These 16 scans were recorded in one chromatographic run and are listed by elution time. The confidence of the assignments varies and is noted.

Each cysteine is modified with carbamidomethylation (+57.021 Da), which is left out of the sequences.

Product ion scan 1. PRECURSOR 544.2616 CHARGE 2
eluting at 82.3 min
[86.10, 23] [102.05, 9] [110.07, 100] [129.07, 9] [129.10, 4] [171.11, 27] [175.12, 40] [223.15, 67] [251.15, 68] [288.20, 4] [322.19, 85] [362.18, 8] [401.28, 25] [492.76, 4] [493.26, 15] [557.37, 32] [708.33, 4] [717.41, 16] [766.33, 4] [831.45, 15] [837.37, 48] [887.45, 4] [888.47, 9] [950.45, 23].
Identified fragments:
ion	m/z
y1 +R	175.12
y2 +F	322.19
y6	708.33
y7 +E	837.37
y8 +L	950.45
b2 +HL	251.15
b7	766.33
b3-H2O	362.18
a2	223.15
L/I immonium	86.10
E immonium	102.05
H immonium	110.07
What it could be:
1) HLEVGDDFR	confident, 99%
PTMs: none; Chemical formula: C47H70N14O16; Observed mass: 1086.509 Da

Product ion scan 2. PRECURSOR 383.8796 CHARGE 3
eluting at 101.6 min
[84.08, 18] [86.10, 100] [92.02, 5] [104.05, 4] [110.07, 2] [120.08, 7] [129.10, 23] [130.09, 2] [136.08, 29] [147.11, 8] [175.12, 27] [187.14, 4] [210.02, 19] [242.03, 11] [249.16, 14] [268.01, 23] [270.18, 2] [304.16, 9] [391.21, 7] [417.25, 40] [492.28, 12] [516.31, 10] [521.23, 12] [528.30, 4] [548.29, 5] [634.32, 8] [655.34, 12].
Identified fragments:
ion	m/z
y1 +R	175.12
y2 +E	304.16
y3 +L	417.25
y4 +V	516.31
b5	521.23
b6 +L	634.32
K-NH3 immonium	84.08
L/I immonium	86.10
Y immonium	136.08
What it could be:
1) KGGYDLVLER	confident, 99%
PTMs: none; Chemical formula: C51H84N14O16; Observed mass: 1148.617 Da

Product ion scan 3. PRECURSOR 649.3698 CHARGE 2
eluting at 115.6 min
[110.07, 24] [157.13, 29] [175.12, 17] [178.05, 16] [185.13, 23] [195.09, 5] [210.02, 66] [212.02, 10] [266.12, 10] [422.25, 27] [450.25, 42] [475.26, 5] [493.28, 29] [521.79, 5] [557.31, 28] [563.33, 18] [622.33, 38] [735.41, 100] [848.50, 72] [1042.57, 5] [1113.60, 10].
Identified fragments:
ion	m/z
y1 +R	175.12
y4 +TAQ	475.26
y5 +F	622.33
y6 +L	735.41
y7 +I	848.50
y8++ +H	493.28
y9 +G	1042.57
y9++	521.79
y10++ +A	557.31
b2 +AL	185.13
b5 +AGH	450.25
b6 +I	563.33
a2	157.13
a5	422.25
int GH	195.09
int AGH	266.12
H immonium	110.07
What it could be:
1) ALAGHILFTAQR	confident, 99%
PTMs: none; Chemical formula: C59H96N18O15; Observed mass: 1296.725 Da

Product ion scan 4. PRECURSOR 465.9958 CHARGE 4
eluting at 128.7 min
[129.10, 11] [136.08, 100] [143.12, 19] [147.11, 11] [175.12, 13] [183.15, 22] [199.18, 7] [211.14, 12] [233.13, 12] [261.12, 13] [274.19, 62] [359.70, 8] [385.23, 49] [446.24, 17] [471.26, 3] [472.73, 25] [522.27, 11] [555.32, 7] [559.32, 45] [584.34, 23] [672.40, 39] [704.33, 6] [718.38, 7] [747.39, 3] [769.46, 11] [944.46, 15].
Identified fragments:
ion	m/z
y1 +K	147.11
y9	944.46
y9++	472.73
y10++ +V	522.27
b5	471.26
b6 +L	584.34
y1-H2O	129.10
Y immonium	136.08
What it could be:
1) GKVDALYAVGSNMTHAVK	probable, 90%
PTMs: none; Chemical formula: C81H133N23O25S; Observed mass: 1859.954 Da
Probably co-isolated: YPIIGDVR (2+, m/z 466.76): y1 175.12, b2 261.12, y2 274.19, y4 446.24, y5 559.32, y6 672.40, y7 769.46

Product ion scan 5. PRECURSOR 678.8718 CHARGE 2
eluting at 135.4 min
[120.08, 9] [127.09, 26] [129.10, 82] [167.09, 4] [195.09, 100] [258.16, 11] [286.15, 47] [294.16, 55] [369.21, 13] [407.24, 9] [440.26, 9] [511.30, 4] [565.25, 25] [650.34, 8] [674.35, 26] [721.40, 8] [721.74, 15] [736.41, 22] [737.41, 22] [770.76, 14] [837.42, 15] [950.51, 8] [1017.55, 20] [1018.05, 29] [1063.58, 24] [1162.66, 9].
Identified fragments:
ion	m/z
y6	674.35
y7 +Y	837.42
y8 +L	950.51
y9 +L	1063.58
y10 +V	1162.66
b2 +GH	195.09
b3 +V	294.16
b4 +L	407.24
y1-H2O	129.10
a2	167.09
What it could be:
1) GHVLLYPEGMIK	probable, 90%
PTMs: none; Chemical formula: C63H101N15O16S; Observed mass: 1355.729 Da

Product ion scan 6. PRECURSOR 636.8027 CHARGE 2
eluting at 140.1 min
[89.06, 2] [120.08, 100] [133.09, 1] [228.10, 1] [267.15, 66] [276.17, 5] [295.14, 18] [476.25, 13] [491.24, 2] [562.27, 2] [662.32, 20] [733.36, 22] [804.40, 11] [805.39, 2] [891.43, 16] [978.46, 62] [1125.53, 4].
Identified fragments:
ion	m/z
y2 +RT	276.17
y4 +AE	476.25
y5 +W	662.32
y6 +A	733.36
y7 +A	804.40
y8 +S	891.43
y9 +S	978.46
y10 +F	1125.53
b2 +FF	295.14
a2	267.15
F immonium	120.08
What it could be:
1) FFSSAAWAERT	confident, 99%
PTMs: none; Chemical formula: C59H81N15O17; Observed mass: 1271.591 Da

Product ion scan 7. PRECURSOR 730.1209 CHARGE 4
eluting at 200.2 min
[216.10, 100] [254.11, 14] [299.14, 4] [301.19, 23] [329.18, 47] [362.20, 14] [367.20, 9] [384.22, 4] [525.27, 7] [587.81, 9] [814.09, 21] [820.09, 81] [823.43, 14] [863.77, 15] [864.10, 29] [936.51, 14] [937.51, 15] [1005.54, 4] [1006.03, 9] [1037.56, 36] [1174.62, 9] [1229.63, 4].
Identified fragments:
ion	m/z
y3 +SQK	362.20
y4 +Y	525.27
y7 +NAL	823.43
y8 +I	936.51
y9 +T	1037.56
y10 +H	1174.62
y10++	587.81
y17++	1005.54
y21++	1229.63
y21+++	820.09
y22+++ +M	863.77
b3 +SGA	216.10
b4 +L	329.18
a4	301.19
y22+++ isotope	864.10
y8 isotope	937.51
y17++ isotope	1006.03
What it could be:
1) SGALMPTSYHLNLATWHTINALYSQK	probable, 90%
PTMs: none; Chemical formula: C132H201N35O38S; Observed mass: 2916.454 Da

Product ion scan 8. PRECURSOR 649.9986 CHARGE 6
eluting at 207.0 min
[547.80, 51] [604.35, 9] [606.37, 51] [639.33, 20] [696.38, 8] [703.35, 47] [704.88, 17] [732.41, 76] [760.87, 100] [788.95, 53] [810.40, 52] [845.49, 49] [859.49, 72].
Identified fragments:
ion	m/z
y11++	639.33
y13++ +GA	703.35
y14++ +D	760.87
y15++ +V	810.40
b6	606.37
b10++	547.80
b11++ +L	604.35
b13++ +NS	704.88
b13-NH3++	696.38
What it could be:
1) LKGHGIPVYELNSVSELEFYVDGADESDAHLHLIK	possible, 60%
Observed mass: 3893.948 Da

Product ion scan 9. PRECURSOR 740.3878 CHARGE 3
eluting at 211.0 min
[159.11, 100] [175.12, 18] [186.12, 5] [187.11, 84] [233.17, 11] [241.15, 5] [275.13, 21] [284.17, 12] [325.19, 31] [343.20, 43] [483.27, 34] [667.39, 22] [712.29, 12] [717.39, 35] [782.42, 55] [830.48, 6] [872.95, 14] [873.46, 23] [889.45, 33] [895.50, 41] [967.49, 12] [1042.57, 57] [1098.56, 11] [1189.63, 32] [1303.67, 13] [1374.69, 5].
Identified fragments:
ion	m/z
y2 +HK	284.17
y4 +AQ	483.27
y6 +AL	667.39
y7 +D	782.42
y8 +I	895.50
y9 +F	1042.57
y10 +F	1189.63
y11 +N	1303.67
y12 +A	1374.69
y17++	889.45
y19++ +GV	967.49
b2 +SV	187.11
b4 +VG	343.20
b4-H2O	325.19
a2	159.11
What it could be:
1) SVVGVGTGSTANFFIDALAQHK	confident, 99%
PTMs: none; Chemical formula: C99H155N27O31; Observed mass: 2218.142 Da

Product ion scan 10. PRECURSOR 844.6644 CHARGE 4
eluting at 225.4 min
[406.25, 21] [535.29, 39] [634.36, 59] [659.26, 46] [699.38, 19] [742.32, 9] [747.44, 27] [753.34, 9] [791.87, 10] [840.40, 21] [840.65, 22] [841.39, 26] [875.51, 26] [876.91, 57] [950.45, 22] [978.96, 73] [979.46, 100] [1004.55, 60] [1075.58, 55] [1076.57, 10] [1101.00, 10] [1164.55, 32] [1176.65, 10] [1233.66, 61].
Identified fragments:
ion	m/z
y3 +MKK	406.25
y4 +E	535.29
y5 +V	634.36
y6 +L	747.44
y7 +Q	875.51
y8 +E	1004.55
y9 +A	1075.58
y10 +T	1176.65
y11 +G	1233.66
b6	659.26
b13++	742.32
b14++ +V	791.87
b15++ +V	841.39
b16++ +A	876.91
b17++ +F	950.45
b18++ +G	978.96
precursor-NH3++++	840.40
precursor-NH3++++ isotope	840.65
b18++ isotope	979.46
What it could be:
1) NDEKGDPFINESHVVAFGWGTAEQLVEMKK	confident, 99%
PTMs: none; Chemical formula: C150H227N39O48S; Observed mass: 3374.628 Da

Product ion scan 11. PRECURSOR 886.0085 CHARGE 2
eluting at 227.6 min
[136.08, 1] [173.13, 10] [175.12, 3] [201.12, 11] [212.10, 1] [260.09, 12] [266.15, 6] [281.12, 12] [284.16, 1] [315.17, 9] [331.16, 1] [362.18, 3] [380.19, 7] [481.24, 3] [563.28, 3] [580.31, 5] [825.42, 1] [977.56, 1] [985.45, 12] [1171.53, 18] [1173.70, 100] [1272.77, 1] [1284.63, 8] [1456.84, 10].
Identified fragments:
ion	m/z
y1 +R	175.12
y9	977.56
y11 +PV	1173.70
y12 +V	1272.77
y14 +PS	1456.84
b2 +SI	201.12
b3 +N	315.17
b5-H2O	481.24
b6-H2O	580.31
a2	173.13
int NP	212.10
int PSV-H2O	266.15
int PSV	284.16
What it could be:
1) SINPSVPVSAVLIFTAR	probable, 90%
PTMs: none; Chemical formula: C81H135N21O23; Observed mass: 1770.002 Da

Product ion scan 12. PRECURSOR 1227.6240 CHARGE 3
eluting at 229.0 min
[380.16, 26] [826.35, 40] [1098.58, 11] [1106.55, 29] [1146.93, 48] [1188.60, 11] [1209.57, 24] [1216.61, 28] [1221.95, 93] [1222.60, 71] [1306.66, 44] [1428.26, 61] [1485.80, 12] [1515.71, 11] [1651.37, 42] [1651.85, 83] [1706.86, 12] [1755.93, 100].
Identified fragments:
ion	m/z
y10	1106.55
y12 +TV	1306.66
y16	1706.86
y27++	1428.26
y31++	1651.37
y32+++ +H	1146.93
b3 +NQH	380.16
b7	826.35
y11-NH3	1188.60
precursor-NH3+++	1221.95
What it could be:
1) NQHGFQNPTGPVIRDVTIGETITVSELANQMSVK	possible, 60%
Observed mass: 3679.850 Da

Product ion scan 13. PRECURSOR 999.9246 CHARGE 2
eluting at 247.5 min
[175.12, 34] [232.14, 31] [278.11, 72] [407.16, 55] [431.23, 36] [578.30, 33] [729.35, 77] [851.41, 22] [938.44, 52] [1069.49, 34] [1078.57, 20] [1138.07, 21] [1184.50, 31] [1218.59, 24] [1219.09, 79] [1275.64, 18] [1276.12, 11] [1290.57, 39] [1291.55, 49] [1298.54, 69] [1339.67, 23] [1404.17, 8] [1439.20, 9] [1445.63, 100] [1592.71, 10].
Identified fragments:
ion	m/z
y1 +R	175.12
y2 +G	232.14
y4 +AQ	431.23
y5 +F	578.30
y7 +SW	851.41
y8 +S	938.44
y9 +M	1069.49
y10 +D	1184.50
y11 +N	1298.54
y12 +F	1445.63
y13 +F	1592.71
b2 +YN	278.11
b3 +E	407.16
What it could be:
1) YNEFFNDMSSWFAQGR	confident, 99%
PTMs: none; Chemical formula: C91H119N23O27S; Observed mass: 1997.835 Da

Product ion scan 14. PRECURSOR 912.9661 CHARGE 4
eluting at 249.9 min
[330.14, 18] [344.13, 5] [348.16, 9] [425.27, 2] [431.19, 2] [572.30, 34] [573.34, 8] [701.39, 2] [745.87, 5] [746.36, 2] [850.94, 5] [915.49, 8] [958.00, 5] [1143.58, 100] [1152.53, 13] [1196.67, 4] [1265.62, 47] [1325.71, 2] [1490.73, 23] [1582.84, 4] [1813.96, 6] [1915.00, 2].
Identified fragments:
ion	m/z
y6	573.34
y7 +Q	701.39
y9 +DV	915.49
y11 +PM	1143.58
y11++	572.30
b10	1152.53
b11 +L	1265.62
b13 +PQ	1490.73
b13++	745.87
b15++ +PL	850.94
b16 +I	1813.96
b17 +T	1915.00
b17++	958.00
int PYS-H2O	330.14
int PMD	344.13
int PYS	348.16
int PLIT	425.27
What it could be:
1) LLADCEAHIELPQPLITPYSMLPMDVQGALANK	probable, 90%
PTMs: only the fixed ones; Chemical formula: C162H262N40O49S3; Observed mass: 3647.835 Da

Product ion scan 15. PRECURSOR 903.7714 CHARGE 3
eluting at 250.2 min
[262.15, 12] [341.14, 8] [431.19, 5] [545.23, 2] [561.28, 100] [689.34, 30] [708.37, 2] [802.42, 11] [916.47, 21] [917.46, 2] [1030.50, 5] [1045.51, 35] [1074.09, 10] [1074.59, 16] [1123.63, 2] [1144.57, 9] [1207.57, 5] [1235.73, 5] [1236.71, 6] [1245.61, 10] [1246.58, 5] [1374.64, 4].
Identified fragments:
ion	m/z
y2 +SR	262.15
y5 +PAM	561.28
y6 +Q	689.34
y7 +L	802.42
y8 +N	916.47
y9 +E	1045.51
y10 +V	1144.57
y11 +T	1245.61
y12 +E	1374.64
b11	1207.57
int PFAD	431.19
int PFADN	545.23
What it could be:
1) AAYPFADNPFLQETVENLQPAMSR	probable, 90%
PTMs: none; Chemical formula: C121H181N31O38S; Observed mass: 2708.292 Da

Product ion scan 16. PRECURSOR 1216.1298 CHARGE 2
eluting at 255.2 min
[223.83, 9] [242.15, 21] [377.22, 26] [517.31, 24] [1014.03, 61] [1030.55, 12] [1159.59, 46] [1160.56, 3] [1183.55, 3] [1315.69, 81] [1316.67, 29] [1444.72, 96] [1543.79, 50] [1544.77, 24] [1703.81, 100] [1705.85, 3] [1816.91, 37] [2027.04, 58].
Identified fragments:
ion	m/z
y5	517.31
y10	1030.55
y11 +E	1159.59
y13 +GV	1315.69
y14 +E	1444.72
y15 +V	1543.79
y16 +C	1703.81
y17 +L	1816.91
y19 +PL	2027.04
y19++	1014.03
b3 +ALG	242.15
What it could be:
1) ALGYPLLCVEGVEADDVIGTLAR	probable, 90%
PTMs: only the fixed ones; Chemical formula: C107H175N27O35S; Observed mass: 2430.245 Da

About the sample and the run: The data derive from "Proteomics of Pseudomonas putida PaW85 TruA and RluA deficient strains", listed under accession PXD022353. The sample analysed here came from Pseudomonas putida KT2440. Experimental condition: strain: PaW85 (KT2440 isogenic); material: whole cells; genotype: wild type; medium: M9 glucose + casamino acids; time: mid-log phase. Enzyme: trypsin. Measured on LTQ Orbitrap XL.